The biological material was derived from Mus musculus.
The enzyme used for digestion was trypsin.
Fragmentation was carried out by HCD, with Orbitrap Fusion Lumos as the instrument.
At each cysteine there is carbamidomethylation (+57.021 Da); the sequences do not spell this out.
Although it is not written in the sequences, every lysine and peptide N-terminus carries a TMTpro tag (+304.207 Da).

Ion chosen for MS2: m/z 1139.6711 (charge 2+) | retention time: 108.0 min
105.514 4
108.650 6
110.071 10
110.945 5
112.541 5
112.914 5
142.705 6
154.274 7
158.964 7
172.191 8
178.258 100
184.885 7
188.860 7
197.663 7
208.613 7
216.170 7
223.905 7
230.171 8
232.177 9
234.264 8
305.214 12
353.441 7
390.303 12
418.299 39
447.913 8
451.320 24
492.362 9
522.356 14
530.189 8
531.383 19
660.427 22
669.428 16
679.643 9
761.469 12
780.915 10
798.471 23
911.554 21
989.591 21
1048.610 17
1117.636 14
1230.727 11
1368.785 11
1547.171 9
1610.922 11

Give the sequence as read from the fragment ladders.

Precursor neutral mass is 2277.328 Da (m/z 1139.6711, charge state 2+).

y ladder, read from the C-terminal end, beginning with water plus a proton (19.018):
y1 451.320: +432.302 = K(+304.21)
y2 522.356: +71.036 = A
y3 669.428: +147.072 = F
y4 798.471: +129.043 = E
y5 911.554: +113.083 = L/I
y6 1048.610: +137.056 = H
Remaining mass between the last y ion and MH+: 1229.72 = an unresolved gap

b ladder from the N-terminus, baseline proton = 1.007:
b1 418.299: +417.292 = L/I with the terminal +304.21
b2 531.383: +113.084 = L/I
b3 660.427: +129.044 = E
b4 761.469: +101.042 = T
b6 989.591: +228.122 = a gap (could be D + L/I, or E + V, in either order)
b7 1117.636: +128.045 = Q
b8 1230.727: +113.091 = L/I

Reading, N- to C-terminus: LLET[228.122 Da]QLHLEFAK (unresolved stretches are given as masses). L is written for L/I.

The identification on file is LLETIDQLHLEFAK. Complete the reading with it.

ID accounts for the 228.122 gap (calc. 228.111).
The peptide's calculated mass is 2277.323 Da.

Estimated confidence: firm, 99%
Peak annotations: 110.071 (imm(H)) | 305.214 (intact tag) | 390.303 (a1) | 418.299 (b1) | 451.320 (y1) | 522.356 (y2) | 531.383 (b2) | 660.427 (b3) | 669.428 (y3) | 761.469 (b4) | 798.471 (y4) | 911.554 (y5) | 989.591 (b6) | 1048.610 (y6) | 1117.636 (b7) | 1230.727 (b8)